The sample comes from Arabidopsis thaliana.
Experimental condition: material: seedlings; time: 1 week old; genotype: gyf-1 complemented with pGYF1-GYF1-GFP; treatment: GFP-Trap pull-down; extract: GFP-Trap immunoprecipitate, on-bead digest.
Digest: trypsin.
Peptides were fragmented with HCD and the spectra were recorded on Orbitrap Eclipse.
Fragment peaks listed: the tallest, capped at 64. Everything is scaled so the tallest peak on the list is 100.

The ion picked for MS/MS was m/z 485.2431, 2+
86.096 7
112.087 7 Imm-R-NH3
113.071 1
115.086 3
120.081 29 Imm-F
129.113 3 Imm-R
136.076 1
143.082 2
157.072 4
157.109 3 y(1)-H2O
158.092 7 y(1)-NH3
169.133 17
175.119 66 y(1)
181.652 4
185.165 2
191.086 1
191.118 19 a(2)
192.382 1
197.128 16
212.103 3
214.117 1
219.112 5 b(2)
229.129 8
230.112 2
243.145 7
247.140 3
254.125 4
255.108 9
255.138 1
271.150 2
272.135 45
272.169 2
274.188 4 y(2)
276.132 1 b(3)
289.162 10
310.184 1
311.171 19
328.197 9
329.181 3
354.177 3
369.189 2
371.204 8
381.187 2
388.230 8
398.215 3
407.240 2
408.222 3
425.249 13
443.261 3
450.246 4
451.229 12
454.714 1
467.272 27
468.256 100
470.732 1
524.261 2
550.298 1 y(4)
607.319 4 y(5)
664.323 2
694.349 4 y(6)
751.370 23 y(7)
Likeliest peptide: AFGSGFEVR (prob. 0.99)
Calculated monoisotopic mass: 968.4716 Da
Intensity explained: 31%
Bond coverage: 6 of 8
Precursor neutral mass: 968.472 Da